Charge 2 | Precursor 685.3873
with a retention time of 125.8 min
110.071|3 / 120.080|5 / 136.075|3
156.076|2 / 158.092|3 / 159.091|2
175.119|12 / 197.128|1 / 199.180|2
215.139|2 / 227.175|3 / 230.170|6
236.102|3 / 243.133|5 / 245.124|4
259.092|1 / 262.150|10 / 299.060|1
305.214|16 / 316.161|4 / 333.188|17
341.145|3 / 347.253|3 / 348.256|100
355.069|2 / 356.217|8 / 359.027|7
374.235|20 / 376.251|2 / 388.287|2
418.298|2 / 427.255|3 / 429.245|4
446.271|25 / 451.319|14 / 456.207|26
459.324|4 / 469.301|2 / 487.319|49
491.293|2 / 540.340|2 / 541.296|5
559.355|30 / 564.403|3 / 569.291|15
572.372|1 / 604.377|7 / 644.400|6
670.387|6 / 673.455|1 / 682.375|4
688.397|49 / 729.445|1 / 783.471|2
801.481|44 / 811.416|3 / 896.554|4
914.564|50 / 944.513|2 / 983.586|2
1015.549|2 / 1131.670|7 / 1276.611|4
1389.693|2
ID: (+304.21)-C(+47.98)LIEILASR
Conf.: 0.90
Also possible: n/a
PTMs: a TMTpro tag on the N-terminus and trioxidation on C1
Molecular formula: C52[13C]7H105N13[15N]2O19S
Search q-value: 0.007
Order taken from the database: none
Peak annotations: y1 +R (175.12), y2 +S (262.15), y3 +A (333.19), y4 +L (446.27), y5 +I (559.36), y6 +E (688.40), y7 +I (801.48), y8 +L (914.56), b1 +(+304.21)-C(+47.98) (456.21), b2 +L (569.29), b3 +I (682.38), b4 +E (811.42), y1-NH3 (158.09), y2-NH3 (245.12), y3-NH3 (316.16), y4-NH3 (429.25), y6-H2O (670.39), y7-H2O (783.47), y8-H2O (896.55), a2 (541.30), internal LI-CO (199.18), internal IE-CO (215.14), internal LI (227.18), internal IE (243.13), internal LIE (356.22), internal EILA (427.26), internal LIEI (469.30), cleaved tag (305.21)

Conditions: Species of origin: Mus musculus. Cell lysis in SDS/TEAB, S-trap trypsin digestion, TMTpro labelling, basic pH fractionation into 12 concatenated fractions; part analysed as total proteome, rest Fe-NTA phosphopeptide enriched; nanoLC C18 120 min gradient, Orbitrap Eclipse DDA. Sample details: material: chondrocytes; extract: total protein (unenriched); fraction: 01. Digestion was done with trypsin.